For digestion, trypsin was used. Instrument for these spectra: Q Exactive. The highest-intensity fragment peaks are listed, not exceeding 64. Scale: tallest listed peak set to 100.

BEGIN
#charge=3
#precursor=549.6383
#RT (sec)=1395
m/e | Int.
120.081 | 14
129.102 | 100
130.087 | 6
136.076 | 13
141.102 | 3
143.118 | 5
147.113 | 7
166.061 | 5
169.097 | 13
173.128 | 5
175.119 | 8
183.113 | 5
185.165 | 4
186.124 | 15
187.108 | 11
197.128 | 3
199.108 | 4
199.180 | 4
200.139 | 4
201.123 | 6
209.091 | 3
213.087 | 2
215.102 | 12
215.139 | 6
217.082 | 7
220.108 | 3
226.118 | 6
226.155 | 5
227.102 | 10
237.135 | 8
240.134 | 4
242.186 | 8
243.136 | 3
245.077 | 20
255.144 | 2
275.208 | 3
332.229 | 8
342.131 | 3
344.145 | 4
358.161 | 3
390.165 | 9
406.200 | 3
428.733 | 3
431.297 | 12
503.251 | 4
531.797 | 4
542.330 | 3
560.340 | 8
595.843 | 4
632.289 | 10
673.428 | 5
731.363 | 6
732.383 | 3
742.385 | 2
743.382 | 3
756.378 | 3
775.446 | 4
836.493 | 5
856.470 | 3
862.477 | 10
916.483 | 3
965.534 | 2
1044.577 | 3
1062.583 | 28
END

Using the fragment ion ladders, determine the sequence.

The 3+ precursor ion, m/z 549.6383, has neutral mass 1645.893 Da.

With water plus a proton (19.018) as the starting point, the y ladder from the C-terminus reads:
y1 147.113: +128.095 = K
y2 275.208: +128.095 = K
y3 332.229: +57.021 = G
y4 431.297: +99.068 = V
y5 560.340: +129.043 = E
y6 673.428: +113.088 = L/I
y7 836.493: +163.065 = Y
y8 965.534: +129.041 = E
y9 1062.583: +97.049 = P
MH+ exceeds the last y ion by 584.32, corresponding to a gap, left open

b ions read from the N-terminal end; the starting point is a proton (1.007):
b2 215.102: +214.095 = a gap that may be D + V (this step gives no order)
b3 344.145: +129.043 = E

Joining the ladders at b 344.145 and y 1062.583: 241.18 = a gap that may be K + L/I (this step gives no order)

The steps fix <214.095>E<241.18>PEYLEVGKK, where a mass stands for residues that they leave open. L is written for L/I.

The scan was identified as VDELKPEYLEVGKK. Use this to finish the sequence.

The gap of 214.095 is VD, calculated 214.095.
The gap of 241.18 is LK, calculated 241.179.
The whole peptide comes to 1645.893 Da, against 1645.893 measured.

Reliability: 0.99
Annotation:
  129.102 y1-H2O
  130.087 y1-NH3
  136.076 Imm-Y
  147.113 y1
  187.108 a2
  215.102 b2
  275.208 y2
  332.229 y3
  344.145 b3
  358.161 int DEL
  390.165 int PEY
  406.200 int EYL
  431.297 y4
  503.251 int PEYL
  531.797 y9 2+
  542.330 y5-H2O
  560.340 y5
  595.843 y10 2+
  632.289 int PEYLE
  673.428 y6
  731.363 int PEYLEV
  742.385 b13-NH3 2+
  836.493 y7
  965.534 y8
  1044.577 y9-H2O
  1062.583 y9